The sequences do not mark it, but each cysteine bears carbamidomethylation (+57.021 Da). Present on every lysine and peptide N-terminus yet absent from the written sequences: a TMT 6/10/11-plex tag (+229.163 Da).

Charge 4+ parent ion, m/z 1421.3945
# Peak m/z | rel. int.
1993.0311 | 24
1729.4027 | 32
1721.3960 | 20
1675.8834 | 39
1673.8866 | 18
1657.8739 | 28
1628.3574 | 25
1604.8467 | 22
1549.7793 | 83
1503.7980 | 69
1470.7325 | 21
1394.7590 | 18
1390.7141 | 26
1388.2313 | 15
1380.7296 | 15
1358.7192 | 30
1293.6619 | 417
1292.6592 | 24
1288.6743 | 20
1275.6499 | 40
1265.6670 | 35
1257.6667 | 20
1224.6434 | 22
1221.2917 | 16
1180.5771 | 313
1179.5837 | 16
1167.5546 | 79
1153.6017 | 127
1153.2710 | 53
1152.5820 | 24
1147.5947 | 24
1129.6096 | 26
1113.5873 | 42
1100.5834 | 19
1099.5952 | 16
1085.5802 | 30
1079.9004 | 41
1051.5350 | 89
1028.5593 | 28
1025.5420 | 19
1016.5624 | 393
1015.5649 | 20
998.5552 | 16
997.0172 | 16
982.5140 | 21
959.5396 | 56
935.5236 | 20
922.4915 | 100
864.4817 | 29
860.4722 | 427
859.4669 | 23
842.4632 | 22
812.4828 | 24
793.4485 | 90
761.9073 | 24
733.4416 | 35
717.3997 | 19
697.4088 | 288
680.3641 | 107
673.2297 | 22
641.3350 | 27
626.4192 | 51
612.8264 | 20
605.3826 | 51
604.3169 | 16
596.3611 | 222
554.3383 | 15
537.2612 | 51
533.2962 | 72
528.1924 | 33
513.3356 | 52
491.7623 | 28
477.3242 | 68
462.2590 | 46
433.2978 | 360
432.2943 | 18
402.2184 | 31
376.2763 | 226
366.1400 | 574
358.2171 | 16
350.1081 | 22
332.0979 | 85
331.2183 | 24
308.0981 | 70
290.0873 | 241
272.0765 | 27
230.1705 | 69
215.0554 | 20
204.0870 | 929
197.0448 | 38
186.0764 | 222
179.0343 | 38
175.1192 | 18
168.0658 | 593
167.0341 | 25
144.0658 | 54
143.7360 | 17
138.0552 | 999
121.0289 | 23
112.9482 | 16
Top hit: GDTHTQILEGLQFNLTQTSEADIHK plus an N-glycan near 2426 Da; its composition is open, taking the precursor as the M+2 isotope peak
How sure: highly likely, 90%
Measured neutral mass: 5681.549 Da
Ions assigned:
- y1, 376.2763
- y2, 513.3356
- y3, 626.4192
- y5, 812.4828
- y7, 1028.5593
- y8, 1129.6096
- y9, 1257.6667
- y10, 1358.7192
- b2, 402.2184
- b7, 982.5140
- b7^2+, 491.7623
- b9, 1224.6434
- b9^2+, 612.8264
- b10^2+, 641.3350
- b11, 1394.7590
- b12^2+, 761.9073
- y6-H2O^2+, 462.2590
- b9-NH3^2+, 604.3169
- oxonium HexNAc fragment, 138.0552
- oxonium HexNAc fragment, 144.0658
- oxonium HexNAc-2H2O, 168.0658
- oxonium HexNAc-H2O, 186.0764
- oxonium HexNAc, 204.0870
- oxonium HexHexNAc, 366.1400
- oxonium Hex2HexNAc, 528.1924
- Y0^3+, 1085.5802
- Y1^3+, 1153.2710
- Y1^2+, 1729.4027
- whole tag, 230.1705
- Y1^3+ isotope, 1153.6017

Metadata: The sample was sourced from Mus musculus. Recorded for this sample: strain: NOD; fraction: HiRIEF fraction 02. Digested with trypsin. MS/MS on Q Exactive HF, fragmentation by HCD.